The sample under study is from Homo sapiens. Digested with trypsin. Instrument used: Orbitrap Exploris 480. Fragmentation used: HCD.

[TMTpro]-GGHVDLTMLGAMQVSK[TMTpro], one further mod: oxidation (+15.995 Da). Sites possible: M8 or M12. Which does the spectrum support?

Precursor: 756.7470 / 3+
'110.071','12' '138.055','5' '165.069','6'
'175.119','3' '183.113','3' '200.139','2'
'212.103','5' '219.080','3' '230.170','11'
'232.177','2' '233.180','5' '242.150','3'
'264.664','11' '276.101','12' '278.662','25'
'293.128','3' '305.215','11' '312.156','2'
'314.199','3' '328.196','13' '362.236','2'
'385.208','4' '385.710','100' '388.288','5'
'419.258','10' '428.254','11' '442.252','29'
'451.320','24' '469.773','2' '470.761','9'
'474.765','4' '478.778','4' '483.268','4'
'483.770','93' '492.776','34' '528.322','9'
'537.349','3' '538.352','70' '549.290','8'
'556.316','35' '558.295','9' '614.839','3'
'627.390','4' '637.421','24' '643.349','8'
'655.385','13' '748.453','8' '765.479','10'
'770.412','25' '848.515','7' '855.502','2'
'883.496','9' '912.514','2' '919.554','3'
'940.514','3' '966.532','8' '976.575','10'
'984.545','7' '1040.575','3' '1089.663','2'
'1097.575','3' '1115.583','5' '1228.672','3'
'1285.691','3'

Supporting ion data: b8^2 at 558.295, b10^2 at 643.349 and b8 at 1115.583. Fit: M12, not M8. The peptide is [TMTpro]-GGHVDLTMLGAM[Oxidation]QVSK[TMTpro]; the site is M12.

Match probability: 0.99
Assigned peaks: immonium H = 110.071, AM[Oxidation] internal = 219.080, LGA internal = 242.150, M[Oxidation]Q internal = 276.101, b3^2 = 278.662, tag ion = 305.215, b4^2 = 328.196, b1 = 362.236, b5^2 = 385.710, b2 = 419.258, b6^2 = 442.252, y1 = 451.320, b7-H2O^2 = 483.770, b7^2 = 492.776, a3 = 528.322, y2 = 538.352, b8-H2O^2 = 549.290, b3 = 556.316, b8^2 = 558.295, b9^2 = 614.839, a4 = 627.390, y3 = 637.421, b10^2 = 643.349, b4 = 655.385, y4-NH3 = 748.453, y4 = 765.479, b5 = 770.412, y5-CH4SO = 848.515, a6 = 855.502, b6 = 883.496, y5 = 912.514, y6-CH4SO = 919.554, b7-H2O = 966.532, y7-CH4SO = 976.575, b7 = 984.545, y7 = 1040.575, y8-CH4SO = 1089.663, b8-H2O = 1097.575, b8 = 1115.583, b9 = 1228.672, b10 = 1285.691